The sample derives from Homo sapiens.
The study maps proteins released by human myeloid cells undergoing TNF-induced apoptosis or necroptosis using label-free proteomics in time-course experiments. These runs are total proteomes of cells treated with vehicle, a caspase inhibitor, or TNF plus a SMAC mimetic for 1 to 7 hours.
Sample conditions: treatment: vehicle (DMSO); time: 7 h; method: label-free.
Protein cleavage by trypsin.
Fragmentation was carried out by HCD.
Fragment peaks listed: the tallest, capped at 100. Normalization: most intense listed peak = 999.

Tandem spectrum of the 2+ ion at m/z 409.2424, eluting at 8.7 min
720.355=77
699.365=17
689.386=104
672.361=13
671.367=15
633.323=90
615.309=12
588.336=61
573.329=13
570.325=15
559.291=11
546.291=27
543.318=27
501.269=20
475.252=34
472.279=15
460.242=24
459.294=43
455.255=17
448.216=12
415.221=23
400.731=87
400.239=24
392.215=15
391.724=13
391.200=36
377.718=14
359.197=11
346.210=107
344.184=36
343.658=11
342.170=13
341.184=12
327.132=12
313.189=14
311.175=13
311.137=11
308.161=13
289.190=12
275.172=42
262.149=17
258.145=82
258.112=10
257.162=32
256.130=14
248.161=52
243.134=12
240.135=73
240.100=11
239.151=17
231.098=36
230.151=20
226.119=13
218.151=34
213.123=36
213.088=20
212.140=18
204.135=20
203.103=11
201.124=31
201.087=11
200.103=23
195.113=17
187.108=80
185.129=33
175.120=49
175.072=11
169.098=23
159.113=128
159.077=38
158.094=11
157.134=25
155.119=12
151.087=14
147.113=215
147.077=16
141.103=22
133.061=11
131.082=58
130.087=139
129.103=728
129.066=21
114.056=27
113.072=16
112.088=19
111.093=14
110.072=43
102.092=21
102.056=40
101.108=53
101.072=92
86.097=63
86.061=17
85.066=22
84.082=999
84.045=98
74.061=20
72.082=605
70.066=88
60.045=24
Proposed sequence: KTELAQK
Assignment confidence: 0.99
Other possibilities: none
Mods: none
Elemental formula: C35H64N10O12
Monoisotopic mass: 816.4705 Da
Intensity explained: 58%
Bond coverage: 6 of 6
Measured neutral mass: 816.470 Da
Residues whose order the peaks leave open: none
Assigned peaks:
imm. T 74.061
imm. E-18 84.045
imm. K-17 84.082
imm. L/I 86.097
imm. Q 101.072
a1 101.108
imm. E 102.056
y1-18 129.103
y1-17 130.087
y1 147.113
b2-18 212.140
b2-17 213.123
b2 230.151
y2-18 257.162
y2-17 258.145
y2 275.172
internal LAQ 313.189
b3-18 341.184
b3-17 342.170
internal TEL 344.184
y3 346.210
b3 359.197
prec-18^2 400.239
prec-17^2 400.731
internal TELA 415.221
b4-17 455.255
y4 459.294
b4 472.279
b5 543.318
y5-18 570.325
y5 588.336
y6-17 672.361
y6 689.386
Further peaks fit a co-eluting peptide: VSSAEGAAK (2+, m/z 410.21): b2 187.108, y2 218.151, y3 289.190, y5 475.252, y6 546.291, y7 633.323, y8 720.355